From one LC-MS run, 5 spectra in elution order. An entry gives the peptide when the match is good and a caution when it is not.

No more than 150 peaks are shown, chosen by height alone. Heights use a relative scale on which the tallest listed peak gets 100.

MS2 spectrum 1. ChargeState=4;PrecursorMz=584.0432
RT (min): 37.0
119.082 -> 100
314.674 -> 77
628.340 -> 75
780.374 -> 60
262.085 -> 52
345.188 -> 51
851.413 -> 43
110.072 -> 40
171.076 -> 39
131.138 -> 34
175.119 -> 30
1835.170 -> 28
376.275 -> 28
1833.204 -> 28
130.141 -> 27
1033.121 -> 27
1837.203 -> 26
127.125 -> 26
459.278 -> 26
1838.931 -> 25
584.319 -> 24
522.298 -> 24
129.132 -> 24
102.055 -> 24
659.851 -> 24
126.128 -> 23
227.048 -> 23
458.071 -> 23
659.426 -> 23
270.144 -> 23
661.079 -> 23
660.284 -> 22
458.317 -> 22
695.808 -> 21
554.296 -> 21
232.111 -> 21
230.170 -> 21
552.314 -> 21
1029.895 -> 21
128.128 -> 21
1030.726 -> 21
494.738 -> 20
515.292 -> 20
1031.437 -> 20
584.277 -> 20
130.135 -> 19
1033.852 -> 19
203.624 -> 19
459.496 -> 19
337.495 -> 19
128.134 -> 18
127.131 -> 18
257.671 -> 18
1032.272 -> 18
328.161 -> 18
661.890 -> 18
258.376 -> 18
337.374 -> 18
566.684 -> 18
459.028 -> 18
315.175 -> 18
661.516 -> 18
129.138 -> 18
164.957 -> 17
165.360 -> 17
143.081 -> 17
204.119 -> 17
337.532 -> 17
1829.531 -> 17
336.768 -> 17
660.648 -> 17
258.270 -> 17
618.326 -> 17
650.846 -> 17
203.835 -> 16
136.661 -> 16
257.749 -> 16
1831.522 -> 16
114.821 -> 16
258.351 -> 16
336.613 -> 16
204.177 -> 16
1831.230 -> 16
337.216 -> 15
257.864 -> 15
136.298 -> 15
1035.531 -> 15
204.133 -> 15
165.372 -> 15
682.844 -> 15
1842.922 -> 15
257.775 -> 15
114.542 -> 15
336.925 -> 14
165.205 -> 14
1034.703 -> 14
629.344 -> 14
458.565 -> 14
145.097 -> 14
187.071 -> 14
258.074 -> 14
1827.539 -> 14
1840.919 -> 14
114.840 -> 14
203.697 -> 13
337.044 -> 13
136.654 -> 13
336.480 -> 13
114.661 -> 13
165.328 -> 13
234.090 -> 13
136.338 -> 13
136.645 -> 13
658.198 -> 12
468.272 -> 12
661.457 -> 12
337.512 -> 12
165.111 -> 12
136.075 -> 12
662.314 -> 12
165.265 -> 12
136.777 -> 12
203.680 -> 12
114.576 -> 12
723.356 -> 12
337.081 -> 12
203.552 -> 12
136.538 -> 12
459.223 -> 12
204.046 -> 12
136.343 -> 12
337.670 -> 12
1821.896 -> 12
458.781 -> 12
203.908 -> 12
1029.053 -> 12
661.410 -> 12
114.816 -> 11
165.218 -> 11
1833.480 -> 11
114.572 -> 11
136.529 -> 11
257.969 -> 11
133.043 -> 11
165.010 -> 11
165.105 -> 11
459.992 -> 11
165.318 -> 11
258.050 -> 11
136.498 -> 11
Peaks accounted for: nothing assigned
Assignment: no confident match

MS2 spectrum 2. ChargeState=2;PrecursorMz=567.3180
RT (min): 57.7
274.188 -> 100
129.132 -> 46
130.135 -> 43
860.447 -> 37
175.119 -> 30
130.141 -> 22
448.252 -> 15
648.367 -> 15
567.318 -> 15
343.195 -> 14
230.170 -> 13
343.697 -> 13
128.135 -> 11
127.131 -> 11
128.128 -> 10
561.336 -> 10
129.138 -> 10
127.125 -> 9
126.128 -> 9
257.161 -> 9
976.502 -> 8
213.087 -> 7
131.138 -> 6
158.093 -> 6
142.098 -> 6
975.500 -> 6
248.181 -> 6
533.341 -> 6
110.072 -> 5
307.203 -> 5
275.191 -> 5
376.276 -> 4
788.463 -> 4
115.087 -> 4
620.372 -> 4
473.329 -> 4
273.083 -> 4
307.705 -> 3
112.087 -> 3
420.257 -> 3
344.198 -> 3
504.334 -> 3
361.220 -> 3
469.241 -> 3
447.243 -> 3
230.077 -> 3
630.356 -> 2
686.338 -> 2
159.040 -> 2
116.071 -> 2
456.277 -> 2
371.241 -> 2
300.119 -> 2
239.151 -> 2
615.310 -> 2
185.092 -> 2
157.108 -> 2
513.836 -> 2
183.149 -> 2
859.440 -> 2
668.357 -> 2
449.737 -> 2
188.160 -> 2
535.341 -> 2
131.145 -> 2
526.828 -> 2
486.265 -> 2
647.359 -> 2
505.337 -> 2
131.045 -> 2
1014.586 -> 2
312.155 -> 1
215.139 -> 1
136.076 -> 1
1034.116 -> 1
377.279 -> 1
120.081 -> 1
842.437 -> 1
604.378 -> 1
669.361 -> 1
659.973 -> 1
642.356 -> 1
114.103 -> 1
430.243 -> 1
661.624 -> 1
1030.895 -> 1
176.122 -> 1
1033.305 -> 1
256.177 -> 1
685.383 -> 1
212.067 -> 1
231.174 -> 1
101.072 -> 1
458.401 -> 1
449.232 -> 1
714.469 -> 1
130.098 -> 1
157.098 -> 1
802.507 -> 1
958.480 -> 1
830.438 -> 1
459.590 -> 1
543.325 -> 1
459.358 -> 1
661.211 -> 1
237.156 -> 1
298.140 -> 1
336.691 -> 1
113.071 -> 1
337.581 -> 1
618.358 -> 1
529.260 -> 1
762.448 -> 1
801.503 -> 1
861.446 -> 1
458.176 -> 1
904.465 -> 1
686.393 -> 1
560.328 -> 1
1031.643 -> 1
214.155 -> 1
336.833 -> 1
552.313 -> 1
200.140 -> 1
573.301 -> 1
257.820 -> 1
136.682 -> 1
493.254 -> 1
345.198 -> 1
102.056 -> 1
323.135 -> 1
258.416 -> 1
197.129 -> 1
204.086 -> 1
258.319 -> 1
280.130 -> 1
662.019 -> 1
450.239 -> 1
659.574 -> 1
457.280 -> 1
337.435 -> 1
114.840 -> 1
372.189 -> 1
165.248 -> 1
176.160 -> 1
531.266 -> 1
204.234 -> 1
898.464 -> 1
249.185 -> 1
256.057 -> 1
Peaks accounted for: nothing assigned
Assignment: none found

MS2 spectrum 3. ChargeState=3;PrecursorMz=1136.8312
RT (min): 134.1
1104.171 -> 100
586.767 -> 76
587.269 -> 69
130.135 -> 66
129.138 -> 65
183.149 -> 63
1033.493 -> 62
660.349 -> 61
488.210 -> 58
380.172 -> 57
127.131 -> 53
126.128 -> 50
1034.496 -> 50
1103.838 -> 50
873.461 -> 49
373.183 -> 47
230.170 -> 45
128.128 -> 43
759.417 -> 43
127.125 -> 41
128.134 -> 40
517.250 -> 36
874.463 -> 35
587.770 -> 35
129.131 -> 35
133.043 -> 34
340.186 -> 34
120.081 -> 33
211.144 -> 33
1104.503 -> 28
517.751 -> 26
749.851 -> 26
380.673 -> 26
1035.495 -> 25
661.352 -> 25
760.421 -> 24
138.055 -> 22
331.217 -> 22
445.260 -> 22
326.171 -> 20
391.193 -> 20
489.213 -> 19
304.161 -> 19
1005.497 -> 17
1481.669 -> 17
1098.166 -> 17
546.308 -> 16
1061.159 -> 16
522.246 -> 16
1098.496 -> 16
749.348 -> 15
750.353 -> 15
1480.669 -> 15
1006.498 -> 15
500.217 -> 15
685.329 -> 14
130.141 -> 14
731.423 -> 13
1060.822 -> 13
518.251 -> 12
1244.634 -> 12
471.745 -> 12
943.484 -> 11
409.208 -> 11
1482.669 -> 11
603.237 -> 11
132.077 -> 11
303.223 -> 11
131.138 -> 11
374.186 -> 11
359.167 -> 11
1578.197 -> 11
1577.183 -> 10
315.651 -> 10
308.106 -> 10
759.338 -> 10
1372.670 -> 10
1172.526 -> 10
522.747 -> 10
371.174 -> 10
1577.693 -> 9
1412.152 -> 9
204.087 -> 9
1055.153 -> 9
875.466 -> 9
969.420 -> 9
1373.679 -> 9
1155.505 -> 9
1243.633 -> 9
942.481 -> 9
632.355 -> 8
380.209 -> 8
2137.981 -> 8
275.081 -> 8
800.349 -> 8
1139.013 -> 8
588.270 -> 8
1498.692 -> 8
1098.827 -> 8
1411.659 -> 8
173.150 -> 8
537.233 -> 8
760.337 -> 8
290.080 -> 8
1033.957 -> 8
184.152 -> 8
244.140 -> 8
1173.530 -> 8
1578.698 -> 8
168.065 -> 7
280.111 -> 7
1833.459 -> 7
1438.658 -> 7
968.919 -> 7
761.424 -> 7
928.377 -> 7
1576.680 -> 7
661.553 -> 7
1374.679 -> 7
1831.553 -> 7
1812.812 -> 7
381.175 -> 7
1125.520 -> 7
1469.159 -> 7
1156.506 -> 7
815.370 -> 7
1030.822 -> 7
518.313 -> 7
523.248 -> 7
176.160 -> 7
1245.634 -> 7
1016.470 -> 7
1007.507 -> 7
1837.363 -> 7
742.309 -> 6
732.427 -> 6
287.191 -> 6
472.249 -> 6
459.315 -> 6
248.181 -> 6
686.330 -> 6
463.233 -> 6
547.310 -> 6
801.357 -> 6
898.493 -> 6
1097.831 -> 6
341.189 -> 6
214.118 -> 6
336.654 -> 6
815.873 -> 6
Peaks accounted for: nothing assigned
Assignment: not identified

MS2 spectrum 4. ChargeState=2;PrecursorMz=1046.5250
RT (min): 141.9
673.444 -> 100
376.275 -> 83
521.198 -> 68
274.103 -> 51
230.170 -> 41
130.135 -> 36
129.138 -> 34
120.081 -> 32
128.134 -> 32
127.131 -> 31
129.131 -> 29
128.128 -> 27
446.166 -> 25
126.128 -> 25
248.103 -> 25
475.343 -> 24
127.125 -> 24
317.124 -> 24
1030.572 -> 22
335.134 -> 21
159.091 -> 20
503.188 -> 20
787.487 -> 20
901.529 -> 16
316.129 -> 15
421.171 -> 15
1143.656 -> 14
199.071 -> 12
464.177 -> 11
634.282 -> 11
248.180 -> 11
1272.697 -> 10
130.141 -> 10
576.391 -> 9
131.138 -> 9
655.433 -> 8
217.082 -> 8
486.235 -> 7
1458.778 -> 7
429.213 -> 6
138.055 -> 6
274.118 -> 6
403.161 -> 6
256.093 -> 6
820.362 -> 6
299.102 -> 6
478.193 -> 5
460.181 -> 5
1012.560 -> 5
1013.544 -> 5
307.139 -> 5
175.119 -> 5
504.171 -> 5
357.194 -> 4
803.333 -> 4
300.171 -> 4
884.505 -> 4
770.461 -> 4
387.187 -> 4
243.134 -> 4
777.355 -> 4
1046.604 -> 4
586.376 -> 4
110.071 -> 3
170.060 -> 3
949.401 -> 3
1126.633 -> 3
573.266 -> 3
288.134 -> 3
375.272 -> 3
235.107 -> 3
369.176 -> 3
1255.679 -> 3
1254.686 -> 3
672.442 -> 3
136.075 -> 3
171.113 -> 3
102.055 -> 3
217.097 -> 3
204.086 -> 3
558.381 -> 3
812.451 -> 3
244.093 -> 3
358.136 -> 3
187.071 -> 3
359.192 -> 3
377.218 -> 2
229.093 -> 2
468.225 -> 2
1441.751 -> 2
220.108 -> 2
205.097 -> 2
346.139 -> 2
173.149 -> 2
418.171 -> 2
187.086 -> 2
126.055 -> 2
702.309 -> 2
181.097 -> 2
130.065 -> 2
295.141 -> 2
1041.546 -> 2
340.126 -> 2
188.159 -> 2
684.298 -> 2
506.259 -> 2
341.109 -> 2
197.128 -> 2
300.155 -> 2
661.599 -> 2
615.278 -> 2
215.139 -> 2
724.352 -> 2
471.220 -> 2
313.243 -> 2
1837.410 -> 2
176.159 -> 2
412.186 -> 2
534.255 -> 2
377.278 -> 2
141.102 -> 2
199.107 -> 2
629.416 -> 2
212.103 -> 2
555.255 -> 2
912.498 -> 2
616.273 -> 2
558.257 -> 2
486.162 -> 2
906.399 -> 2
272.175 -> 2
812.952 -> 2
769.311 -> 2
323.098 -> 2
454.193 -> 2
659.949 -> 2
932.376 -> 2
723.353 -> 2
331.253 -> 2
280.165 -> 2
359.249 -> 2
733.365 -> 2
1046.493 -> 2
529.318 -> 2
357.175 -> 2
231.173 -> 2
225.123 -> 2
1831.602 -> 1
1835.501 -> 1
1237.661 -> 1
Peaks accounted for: nothing assigned
Assignment: unidentified

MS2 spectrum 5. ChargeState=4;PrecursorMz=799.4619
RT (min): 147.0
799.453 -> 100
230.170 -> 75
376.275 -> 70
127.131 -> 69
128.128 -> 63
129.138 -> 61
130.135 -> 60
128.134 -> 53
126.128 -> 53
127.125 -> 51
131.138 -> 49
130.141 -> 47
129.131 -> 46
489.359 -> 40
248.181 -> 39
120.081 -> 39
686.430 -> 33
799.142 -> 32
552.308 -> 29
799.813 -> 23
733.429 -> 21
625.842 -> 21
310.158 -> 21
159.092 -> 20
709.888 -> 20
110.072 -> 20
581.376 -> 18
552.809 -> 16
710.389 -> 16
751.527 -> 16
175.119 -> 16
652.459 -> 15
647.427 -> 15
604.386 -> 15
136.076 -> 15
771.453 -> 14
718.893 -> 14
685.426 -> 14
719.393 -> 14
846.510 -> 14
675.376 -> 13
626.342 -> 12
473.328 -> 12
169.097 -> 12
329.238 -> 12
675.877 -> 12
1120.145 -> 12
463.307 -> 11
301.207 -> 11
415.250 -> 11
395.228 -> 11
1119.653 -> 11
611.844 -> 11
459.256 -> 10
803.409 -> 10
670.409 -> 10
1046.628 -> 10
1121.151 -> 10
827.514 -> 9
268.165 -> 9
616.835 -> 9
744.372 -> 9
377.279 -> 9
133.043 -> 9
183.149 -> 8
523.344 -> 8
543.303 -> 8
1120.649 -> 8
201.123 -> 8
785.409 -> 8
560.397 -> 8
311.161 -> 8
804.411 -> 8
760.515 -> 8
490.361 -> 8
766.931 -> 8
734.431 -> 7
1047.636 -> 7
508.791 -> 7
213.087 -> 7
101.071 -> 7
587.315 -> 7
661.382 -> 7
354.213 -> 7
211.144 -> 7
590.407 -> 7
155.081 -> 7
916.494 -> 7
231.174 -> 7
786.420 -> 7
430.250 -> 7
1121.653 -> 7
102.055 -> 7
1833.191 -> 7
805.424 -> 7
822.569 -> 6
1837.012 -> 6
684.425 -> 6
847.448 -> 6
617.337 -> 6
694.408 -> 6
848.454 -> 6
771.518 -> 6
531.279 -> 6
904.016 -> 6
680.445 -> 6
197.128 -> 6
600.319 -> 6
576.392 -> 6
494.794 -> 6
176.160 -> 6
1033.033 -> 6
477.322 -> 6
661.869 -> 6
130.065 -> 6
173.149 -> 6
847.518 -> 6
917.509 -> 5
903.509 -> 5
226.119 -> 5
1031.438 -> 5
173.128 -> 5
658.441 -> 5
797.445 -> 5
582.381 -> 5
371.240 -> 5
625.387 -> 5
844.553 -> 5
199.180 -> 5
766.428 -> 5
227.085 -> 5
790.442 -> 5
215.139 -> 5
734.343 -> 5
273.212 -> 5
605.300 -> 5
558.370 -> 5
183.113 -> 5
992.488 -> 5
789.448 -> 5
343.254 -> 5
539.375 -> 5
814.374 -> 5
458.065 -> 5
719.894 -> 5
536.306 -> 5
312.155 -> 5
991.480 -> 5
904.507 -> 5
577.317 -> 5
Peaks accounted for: nothing assigned
Assignment: unknown

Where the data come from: This one is from Mus musculus. Protein digestion was performed with trypsin. MS instrument: Q Exactive | fragmentation: HCD.